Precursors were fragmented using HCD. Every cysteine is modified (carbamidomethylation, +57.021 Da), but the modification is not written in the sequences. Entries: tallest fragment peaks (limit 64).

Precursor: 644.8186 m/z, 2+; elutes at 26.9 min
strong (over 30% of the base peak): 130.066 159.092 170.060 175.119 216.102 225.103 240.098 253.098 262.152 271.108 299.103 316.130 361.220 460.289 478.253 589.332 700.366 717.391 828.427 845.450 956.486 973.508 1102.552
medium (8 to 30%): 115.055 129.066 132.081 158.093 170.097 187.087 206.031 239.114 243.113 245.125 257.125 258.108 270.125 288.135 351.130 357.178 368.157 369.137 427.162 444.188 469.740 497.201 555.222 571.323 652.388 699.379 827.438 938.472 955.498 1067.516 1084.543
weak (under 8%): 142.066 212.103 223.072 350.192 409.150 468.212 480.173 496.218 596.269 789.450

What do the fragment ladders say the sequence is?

With a charge of 2+, the precursor at m/z 644.8186 amounts to 1287.623 Da as a neutral molecule.

y series, read from the C-terminus, starting from water plus a proton (19.018):
y1 175.119: +156.101 = R
y2 262.152: +87.033 = S
y3 361.220: +99.068 = V
y4 460.289: +99.069 = V
y5 589.332: +129.043 = E
y6 717.391: +128.059 = Q
y7 845.450: +128.059 = Q
y8 973.508: +128.058 = Q
y9 1102.552: +129.044 = E
From the last y ion to the whole peptide (MH+): 186.08 = W

b ions: N-terminus first, starting mass one proton (1.007):
b2 316.130: +315.123 = a gap that may be E + W (this step gives no order)
b3 444.188: +128.058 = Q

The peptide that matches is WEQQQEVVSR, with a calculated mass of 1287.621 Da.

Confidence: 99%
Explained peaks: 158.093 is y1-NH3; 159.092 is imm W; 175.119 is y1; 240.098 is int(EQ-H2O); 245.125 is y2-NH3; 257.125 is int(QQ); 258.108 is int(EQ); 262.152 is y2; 288.135 is a2; 316.130 is b2; 350.192 is y6-H2O 2+; 357.178 is int(QEV); 361.220 is y3; 427.162 is b3-NH3; 444.188 is b3; 460.289 is y4; 478.253 is y8-H2O 2+; 555.222 is b4-NH3; 571.323 is y5-H2O; 589.332 is y5; 699.379 is y6-H2O; 700.366 is y6-NH3; 717.391 is y6; 827.438 is y7-H2O; 828.427 is y7-NH3; 845.450 is y7; 955.498 is y8-H2O; 956.486 is y8-NH3; 973.508 is y8; 1084.543 is y9-H2O; 1102.552 is y9